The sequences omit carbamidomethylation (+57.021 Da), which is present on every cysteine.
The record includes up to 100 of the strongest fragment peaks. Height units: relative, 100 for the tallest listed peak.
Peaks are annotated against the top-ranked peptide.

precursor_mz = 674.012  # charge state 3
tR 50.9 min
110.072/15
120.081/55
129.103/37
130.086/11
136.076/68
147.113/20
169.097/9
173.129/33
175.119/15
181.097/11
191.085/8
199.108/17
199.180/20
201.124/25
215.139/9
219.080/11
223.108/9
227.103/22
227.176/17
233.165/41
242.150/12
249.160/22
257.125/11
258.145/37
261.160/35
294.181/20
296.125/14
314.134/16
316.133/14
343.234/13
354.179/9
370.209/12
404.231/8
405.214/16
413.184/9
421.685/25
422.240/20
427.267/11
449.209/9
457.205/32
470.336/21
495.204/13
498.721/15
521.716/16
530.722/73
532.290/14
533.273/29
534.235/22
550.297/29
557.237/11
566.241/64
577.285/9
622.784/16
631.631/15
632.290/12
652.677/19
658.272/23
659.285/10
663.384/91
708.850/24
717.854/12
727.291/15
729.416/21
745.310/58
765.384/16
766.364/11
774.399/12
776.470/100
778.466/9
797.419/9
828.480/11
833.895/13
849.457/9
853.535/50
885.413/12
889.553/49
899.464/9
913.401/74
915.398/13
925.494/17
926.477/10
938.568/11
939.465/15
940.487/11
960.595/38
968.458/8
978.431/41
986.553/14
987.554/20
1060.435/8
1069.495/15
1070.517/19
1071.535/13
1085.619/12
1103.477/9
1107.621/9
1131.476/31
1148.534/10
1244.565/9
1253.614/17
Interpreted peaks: 120.081 imm(F) | 129.103 y1-H2O | 130.086 y1-NH3 | 147.113 y1 | 169.097 int(PA) | 191.085 int(AM(ox)-CO) | 199.180 int(LL-CO) | 219.080 int(AM(ox)) | 227.176 int(LL) | 242.150 int(LQ) | 257.125 int(QQ) | 294.181 y2 | 316.133 int(PAM(ox)) | 370.209 int(LQQ) | 404.231 y3-H2O | 405.214 y3-NH3 | 421.685 b8++ | 422.240 y3 | 457.205 b9++ | 521.716 b10-H2O++ | 530.722 b10++ | 532.290 y4-H2O | 533.273 y4-NH3 | 550.297 y4 | 557.237 b11-H2O++ | 566.241 b11++ | 622.784 b12++ | 652.677 prec-CH4SO+++ | 663.384 y5 | 745.310 b7 | 776.470 y6 | 889.553 y7 | 913.401 b9 | 960.595 y8 | 1060.435 b10 | 1103.477 a11 | 1107.621 y9 | 1131.476 b11 | 1244.565 b12
Assignment: AADREDSPAM(ox)ALLLQQFK (prob. 99%)
Modified residues: oxidation on M10
Molecular formula: C87H142N24O29S
Intensity explained: 51%
Source protein: Mediator of RNA polymerase II transcription subunit 14 (MED14, O60244)
Organism: Homo sapiens
Neutral mass: 2019.014 Da

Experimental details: The material is from Homo sapiens. Ions fragmented via HCD.